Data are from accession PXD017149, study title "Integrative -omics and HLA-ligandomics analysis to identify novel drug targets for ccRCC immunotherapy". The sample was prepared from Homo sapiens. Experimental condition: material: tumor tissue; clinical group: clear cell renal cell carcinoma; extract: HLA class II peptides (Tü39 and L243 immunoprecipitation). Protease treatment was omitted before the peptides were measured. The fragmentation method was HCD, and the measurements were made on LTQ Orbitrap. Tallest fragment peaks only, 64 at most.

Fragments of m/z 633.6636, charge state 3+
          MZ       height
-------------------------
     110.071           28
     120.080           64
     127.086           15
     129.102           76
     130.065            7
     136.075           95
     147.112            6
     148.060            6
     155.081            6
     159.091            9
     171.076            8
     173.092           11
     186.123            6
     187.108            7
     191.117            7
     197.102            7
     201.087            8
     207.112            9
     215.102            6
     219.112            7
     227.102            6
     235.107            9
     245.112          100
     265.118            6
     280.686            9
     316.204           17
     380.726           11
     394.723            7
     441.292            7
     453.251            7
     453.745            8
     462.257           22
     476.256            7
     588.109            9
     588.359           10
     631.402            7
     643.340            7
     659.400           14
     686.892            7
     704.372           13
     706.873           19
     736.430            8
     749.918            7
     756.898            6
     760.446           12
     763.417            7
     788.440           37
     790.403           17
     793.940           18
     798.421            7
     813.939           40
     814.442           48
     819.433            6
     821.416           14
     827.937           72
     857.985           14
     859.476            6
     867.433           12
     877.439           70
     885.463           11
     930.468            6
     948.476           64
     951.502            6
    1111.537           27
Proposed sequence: GRKVFAEYASFRLEPE (high)
Modified residues: none | Formula: C87H131N23O25 | Monoisotopic mass: 1897.9686 Da | Explained intensity: 60% | Bond coverage: 12 of 15 | Taxon: Homo sapiens | Neutral mass: 1897.969 Da | Residues the ladder does not order: G1-V4
Ion assignments: 245.112 = y(2) | 136.075 = imm Y | 827.937 = b(14)(2+) | 877.439 = y(7) | 120.080 = imm F | 948.476 = y(8) | 788.440 = b(7) | 1111.537 = y(9) | 706.873 = b(12)(2+) | 790.403 = y(6) | 659.400 = b(6) | 760.446 = a(7) | 173.092 = internal AE-28 | 588.359 = b(5) | 207.112 = internal YA-28 | 235.107 = internal YA | 201.087 = internal AE | 197.102 = b(2)-17 | 631.402 = a(6) | 219.112 = internal FA | 441.292 = b(4) | 191.117 = internal FA-28 | 763.417 = b(13)(2+) | 643.340 = y(5) | 476.256 = b(8)(2+) | 394.723 = b(7)(2+) | 930.468 = y(8)-18 | 148.060 = y(1) | 227.102 = y(2)-18 | 951.502 = b(8)